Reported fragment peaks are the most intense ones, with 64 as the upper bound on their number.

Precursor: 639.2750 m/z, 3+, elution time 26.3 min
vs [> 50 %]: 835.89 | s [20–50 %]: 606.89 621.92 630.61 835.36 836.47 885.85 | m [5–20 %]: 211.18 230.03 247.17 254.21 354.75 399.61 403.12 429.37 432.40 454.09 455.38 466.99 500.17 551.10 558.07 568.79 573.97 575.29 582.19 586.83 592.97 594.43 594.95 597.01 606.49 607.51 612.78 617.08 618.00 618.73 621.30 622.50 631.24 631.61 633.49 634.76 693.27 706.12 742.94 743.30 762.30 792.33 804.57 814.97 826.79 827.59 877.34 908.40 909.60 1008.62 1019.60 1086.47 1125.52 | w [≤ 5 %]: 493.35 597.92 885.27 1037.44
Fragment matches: 835.36 is y15^2, 885.85 is b16^2, 743.30 is y13^2, 612.78 is y11^2, 247.17 is b2, 575.29 is y5, 693.27 is b6, 597.01 is b11-H2O^2, 792.33 is b7, 908.40 is y8, 1037.44 is y9
Suggested sequence: VM(ox)GQNM(ox)VSESDMGKDKQ (99%)
Chemical formula: C74H126N22O31S3
Monoisotopic mass: 1914.8121 Da
Matched intensity: 21%
Cleavages seen: 8 of 16
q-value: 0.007
Source protein: NAD-dependent epimerase/dehydratase domain-containing protein (AB1Y20_003681, A0AB34J5H8)
Position in protein: 348-364
Taxon: Prymnesium parvum

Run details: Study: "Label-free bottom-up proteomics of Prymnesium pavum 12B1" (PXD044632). This one is from Prymnesium parvum. Sample conditions: strain: 12B1; material: lyophilized cell pellet; extract: tryptic peptides (urea/SDS lysate). Proteolysis: trypsin. MS instrument: Orbitrap Fusion | fragmentation: CID. The fragment scans are low resolution (about ±0.5 m/z).